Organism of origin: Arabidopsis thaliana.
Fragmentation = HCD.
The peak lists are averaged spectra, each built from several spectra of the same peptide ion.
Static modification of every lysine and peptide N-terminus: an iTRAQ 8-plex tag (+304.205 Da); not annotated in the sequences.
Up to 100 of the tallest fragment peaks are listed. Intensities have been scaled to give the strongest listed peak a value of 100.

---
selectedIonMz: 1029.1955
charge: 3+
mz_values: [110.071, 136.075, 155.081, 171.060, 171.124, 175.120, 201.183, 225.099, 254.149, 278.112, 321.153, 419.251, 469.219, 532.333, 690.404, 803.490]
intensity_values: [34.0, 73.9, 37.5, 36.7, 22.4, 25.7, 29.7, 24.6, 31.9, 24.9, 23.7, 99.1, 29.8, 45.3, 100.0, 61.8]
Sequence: NLTGIYNFTNPGVVSHNEILEMYR
Conf.: fairly high, 90%
Formula: C131[13C]7H213N36[15N]O41S
Bonds covered: 6 of 23
Source protein: Bifunctional dTDP-4-dehydrorhamnose 3,5-epimerase/dTDP-4-dehydrorhamnose reductase (NRS/ER, Q9LQ04)
Protein positions: 214-237
Species: Arabidopsis thaliana
Assignments: immonium H at 110.071; immonium Y at 136.075; internal PG at 155.081; y(1) at 175.120; internal SH at 225.099; internal PGV at 254.149; internal YN at 278.112; y(2)-NH3 at 321.153; b(1) at 419.251; y(3) at 469.219; b(2) at 532.333; b(4) at 690.404; b(5) at 803.490